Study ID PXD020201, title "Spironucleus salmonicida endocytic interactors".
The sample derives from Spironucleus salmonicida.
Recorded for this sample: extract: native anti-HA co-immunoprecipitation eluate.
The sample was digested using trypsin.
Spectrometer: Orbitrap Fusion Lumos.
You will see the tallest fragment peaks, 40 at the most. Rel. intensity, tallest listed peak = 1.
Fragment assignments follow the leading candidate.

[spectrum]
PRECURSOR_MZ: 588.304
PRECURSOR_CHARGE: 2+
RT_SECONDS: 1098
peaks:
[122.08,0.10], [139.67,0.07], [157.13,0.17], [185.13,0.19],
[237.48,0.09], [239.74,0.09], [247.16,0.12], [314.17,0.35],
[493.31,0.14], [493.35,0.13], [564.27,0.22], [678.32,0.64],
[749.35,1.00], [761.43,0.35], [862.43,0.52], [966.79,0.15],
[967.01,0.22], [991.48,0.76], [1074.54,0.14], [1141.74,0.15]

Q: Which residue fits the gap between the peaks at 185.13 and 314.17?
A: Observed 129.04, residue mass 129.04, matched to glutamate (E).

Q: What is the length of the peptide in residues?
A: 11 amino acid residues.

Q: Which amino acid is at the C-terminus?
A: R, arginine.

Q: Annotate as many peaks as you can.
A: y7 (749.35), y9 (991.48), y6 (678.32), y8 (862.43), b3 (314.17), y5 (564.27), b2 (185.13), a2 (157.13)

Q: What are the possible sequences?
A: AIELANSSQSR
Est. probability: 99%

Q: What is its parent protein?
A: Chaperone protein DnaJ (SS50377_14169, V6LQ92), residues 111 to 121.

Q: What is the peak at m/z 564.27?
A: The ion y5 accounts for m/z 564.27: the last 5 residues (SSQSR), charge 1+.